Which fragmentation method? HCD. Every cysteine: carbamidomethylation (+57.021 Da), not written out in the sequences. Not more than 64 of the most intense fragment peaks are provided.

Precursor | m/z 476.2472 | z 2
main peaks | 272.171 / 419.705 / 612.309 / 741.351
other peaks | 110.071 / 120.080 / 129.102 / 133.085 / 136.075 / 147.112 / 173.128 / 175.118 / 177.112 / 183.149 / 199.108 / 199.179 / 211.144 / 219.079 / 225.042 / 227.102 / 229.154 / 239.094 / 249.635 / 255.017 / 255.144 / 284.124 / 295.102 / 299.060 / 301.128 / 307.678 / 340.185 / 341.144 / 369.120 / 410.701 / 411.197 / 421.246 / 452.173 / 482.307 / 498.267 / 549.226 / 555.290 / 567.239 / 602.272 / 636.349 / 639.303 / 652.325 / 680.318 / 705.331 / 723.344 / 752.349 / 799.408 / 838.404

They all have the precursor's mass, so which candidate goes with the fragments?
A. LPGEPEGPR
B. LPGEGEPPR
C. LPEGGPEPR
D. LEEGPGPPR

Option C.

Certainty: 0.99
Matched peaks: 175.118: y1, 183.149: a2, 199.108: int PE-CO, 211.144: b2, 227.102: int PE, 249.635: y4²⁺, 255.144: y2-NH3, 272.171: y2, 284.124: int PEG, 340.185: b3, 341.144: int PEGG, 410.701: y8-H2O²⁺, 419.705: y8²⁺, 498.267: y4, 555.290: y5, 567.239: int PEGGPE, 612.309: y6, 652.325: a7, 680.318: b7, 723.344: y7-H2O, 741.351: y7, 838.404: y8